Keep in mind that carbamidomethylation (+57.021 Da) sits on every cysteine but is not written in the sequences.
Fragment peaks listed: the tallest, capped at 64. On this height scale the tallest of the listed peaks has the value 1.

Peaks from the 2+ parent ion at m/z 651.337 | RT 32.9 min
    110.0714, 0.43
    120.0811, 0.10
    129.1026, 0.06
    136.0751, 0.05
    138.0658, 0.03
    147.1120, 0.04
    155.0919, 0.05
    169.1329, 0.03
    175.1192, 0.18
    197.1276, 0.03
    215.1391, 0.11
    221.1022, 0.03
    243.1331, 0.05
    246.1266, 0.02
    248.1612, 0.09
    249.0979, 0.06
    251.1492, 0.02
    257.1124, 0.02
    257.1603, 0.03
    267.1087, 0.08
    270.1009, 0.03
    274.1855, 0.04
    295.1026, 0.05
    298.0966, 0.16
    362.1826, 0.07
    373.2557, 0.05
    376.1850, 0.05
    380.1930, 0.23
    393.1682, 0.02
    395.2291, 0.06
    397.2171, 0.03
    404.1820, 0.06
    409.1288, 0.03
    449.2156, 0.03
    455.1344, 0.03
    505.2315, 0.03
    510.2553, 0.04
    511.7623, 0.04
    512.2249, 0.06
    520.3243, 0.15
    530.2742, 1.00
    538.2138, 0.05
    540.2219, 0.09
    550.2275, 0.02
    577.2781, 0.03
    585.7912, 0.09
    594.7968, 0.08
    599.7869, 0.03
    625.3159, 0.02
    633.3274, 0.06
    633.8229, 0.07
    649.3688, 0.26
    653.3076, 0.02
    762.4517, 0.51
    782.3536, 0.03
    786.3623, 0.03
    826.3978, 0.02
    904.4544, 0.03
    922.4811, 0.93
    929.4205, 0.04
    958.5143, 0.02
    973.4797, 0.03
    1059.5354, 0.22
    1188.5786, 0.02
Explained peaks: y1 +R (175.1192), y2 +V (274.1855), y3 +V (373.2557), y4 +F (520.3243), y5 +E (649.3688), y6 +I (762.4517), y7 +C (922.4811), y8 +H (1059.5354), y8^2+ (530.2742), y9 +E (1188.5786), y9^2+ (594.7968), b2 +LE (243.1331), b3 +H (380.1930), b4 +C (540.2219), b5 +I (653.3076), b6 +E (782.3536), b7 +F (929.4205), y2-NH3 (257.1603), y9-H2O^2+ (585.7912), b3-H2O (362.1826), a2 (215.1391), a4 (512.2249), a5 (625.3159), EH-H2O internal (249.0979), EH internal (267.1087), HC-CO internal (270.1009), HC internal (298.0966), EFV internal (376.1850), H immonium (110.0714), F immonium (120.0811)
Peptide call: LEHCIEFVVR
Estimated confidence: 99%
Modified residues: only the fixed ones | Share of listed intensity explained: 80% | Bonds covered: 9 of 9 | Precursor neutral mass: 1300.659 Da | Residues the ladder does not order: none

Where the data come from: Sample conditions: run type: standard. Note that fragmentation was by HCD. These are synthetic peptides, not a digest.